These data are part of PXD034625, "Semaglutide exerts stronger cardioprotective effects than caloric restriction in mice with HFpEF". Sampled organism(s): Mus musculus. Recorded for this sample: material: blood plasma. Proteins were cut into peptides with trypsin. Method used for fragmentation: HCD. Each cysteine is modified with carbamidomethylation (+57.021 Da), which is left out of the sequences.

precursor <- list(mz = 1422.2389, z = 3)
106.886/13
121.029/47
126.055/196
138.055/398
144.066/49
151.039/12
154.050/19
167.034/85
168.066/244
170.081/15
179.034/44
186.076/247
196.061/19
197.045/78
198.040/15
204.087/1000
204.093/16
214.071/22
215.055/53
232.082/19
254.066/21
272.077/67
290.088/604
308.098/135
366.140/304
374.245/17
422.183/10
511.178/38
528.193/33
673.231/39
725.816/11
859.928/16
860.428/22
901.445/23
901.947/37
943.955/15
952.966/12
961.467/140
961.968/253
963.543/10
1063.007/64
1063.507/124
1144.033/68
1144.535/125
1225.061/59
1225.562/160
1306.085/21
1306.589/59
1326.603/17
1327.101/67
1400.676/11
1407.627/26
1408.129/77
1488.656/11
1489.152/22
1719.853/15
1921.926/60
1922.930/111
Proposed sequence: LLFVGPQHAGN[Glycan:HexNAc4Hex5NeuGc3]YSCR with an M+2 precursor (confidence 90%)
Mods: an N-glycan of composition HexNAc4Hex5NeuGc3 on N11
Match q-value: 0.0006
Protein's organism: Mus musculus
Precursor neutral mass: 4263.695 Da (M+2 peak)
Ions assigned: 204.09 (ox HexNAc), 290.09 (ox NeuGc-H2O), 138.06 (ox HexNAc fragment), 366.14 (ox HexHexNAc), 961.97 (Y1++ M+1), 186.08 (ox HexNAc-H2O), 168.07 (ox HexNAc-2H2O), 1225.56 (Y4++ M+1), 961.47 (Y1++), 308.10 (ox NeuGc), 1144.54 (Y3++ M+1), 1063.51 (Y2++ M+1), 1922.93 (Y1+ M+1), 1144.03 (Y3++), 1063.01 (Y2++), 1921.93 (Y1+), 1306.59 (Y5++ M+1), 1225.06 (Y4++), 144.07 (ox HexNAc fragment), 528.19 (ox Hex2HexNAc), 860.43 (Y0++ M+1), 1306.09 (Y5++), 374.25 (b3+), 859.93 (Y0++), 422.18 (y3+), 963.54 (b9+)